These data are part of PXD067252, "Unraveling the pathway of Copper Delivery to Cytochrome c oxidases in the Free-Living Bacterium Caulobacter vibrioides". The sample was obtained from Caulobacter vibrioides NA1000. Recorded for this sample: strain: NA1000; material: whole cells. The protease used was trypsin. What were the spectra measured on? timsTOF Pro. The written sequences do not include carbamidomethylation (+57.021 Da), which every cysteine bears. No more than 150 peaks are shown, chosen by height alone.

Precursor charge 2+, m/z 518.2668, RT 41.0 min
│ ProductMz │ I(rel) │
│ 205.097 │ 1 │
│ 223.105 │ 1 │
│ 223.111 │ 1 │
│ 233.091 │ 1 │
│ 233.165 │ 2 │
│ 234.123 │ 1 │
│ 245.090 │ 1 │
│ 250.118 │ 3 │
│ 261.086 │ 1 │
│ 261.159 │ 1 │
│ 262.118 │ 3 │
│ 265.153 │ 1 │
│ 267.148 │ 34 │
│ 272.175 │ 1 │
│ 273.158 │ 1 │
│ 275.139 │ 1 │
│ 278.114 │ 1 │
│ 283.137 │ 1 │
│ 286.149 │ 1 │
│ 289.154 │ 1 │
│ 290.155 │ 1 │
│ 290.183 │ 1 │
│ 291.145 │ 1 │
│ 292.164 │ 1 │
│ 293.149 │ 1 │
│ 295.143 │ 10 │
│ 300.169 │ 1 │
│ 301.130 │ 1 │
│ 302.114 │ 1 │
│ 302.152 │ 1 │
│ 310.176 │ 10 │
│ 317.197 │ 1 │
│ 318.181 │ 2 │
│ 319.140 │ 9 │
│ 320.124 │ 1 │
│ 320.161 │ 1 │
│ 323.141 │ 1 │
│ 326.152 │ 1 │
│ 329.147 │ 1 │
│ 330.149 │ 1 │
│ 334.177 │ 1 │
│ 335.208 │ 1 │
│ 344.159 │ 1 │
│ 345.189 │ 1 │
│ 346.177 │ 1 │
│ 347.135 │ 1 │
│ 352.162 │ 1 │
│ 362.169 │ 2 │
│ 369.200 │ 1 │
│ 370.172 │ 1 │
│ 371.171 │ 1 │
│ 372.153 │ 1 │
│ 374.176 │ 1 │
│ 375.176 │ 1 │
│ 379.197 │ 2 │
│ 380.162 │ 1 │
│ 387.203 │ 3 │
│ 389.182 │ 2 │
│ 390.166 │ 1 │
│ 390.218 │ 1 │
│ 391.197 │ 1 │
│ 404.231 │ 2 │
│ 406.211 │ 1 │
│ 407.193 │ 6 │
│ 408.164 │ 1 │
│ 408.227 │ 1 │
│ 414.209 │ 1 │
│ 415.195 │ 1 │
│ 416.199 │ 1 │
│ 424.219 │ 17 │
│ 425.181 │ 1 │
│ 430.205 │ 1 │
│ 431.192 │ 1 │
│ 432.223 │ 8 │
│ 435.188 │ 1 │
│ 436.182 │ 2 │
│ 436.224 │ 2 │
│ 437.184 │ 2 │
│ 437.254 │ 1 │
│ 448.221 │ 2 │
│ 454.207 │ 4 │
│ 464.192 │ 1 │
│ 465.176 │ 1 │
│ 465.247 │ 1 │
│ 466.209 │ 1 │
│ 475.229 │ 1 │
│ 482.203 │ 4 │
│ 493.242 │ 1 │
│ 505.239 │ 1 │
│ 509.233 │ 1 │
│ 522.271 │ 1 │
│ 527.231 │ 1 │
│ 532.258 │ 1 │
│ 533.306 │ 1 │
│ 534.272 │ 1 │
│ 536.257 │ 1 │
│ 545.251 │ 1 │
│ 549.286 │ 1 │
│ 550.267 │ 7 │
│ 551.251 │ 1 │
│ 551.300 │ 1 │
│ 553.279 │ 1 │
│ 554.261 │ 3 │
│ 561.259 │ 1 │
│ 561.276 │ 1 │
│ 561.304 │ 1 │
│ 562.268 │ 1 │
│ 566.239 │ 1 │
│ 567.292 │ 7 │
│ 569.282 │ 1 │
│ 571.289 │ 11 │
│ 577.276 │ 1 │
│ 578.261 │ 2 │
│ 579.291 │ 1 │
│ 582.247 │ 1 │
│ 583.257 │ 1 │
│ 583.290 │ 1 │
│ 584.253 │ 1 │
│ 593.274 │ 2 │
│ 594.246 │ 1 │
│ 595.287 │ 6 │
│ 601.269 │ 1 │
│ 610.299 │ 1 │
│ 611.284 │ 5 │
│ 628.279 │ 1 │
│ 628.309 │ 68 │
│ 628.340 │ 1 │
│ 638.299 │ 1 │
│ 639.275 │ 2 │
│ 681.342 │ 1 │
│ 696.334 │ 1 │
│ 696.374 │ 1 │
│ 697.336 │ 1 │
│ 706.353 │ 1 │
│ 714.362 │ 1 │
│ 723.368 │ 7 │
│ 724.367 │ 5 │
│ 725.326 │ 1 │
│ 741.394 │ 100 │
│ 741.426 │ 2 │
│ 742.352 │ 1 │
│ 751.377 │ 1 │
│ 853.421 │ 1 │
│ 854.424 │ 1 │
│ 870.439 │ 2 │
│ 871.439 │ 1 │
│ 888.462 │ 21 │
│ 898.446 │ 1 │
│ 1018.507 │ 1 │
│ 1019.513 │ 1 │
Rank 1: FFLGFNYK - 0.99
PTMs: none
Elemental formula: C54H70N10O11
Calculated mass: 1034.5226 Da
Mass error: -3.4 ppm
Intensity explained: 74%
Bond coverage: 6 of 7
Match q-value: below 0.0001
Organism: Caulobacter vibrioides
Neutral mass: 1034.519 Da
Order not fixed by the main ion series: Y7-K8
Labelled peaks:
741.394  y6
628.309  y5
267.148  a2
888.462  y7
424.219  y3
571.289  y4
310.176  y2
295.143  b2
319.140  GFN internal
432.223  LGFN internal
407.193  y3-NH3
611.284  y5-NH3
482.203  GFNY internal
262.118  FN internal
250.118  NY-CO internal
554.261  y4-NH3
318.181  FLG internal
233.165  FL-CO internal
436.224  y7-NH3²⁺
425.181  FNY internal
437.254  a4
278.114  NY internal
465.247  b4
292.164  y2-H2O
293.149  y2-NH3
261.159  FL internal
205.097  GF internal
553.279  y4-H2O
406.211  y3-H2O
390.218  b3-H2O
234.123  FN-CO internal
408.227  b3
286.149  y4²⁺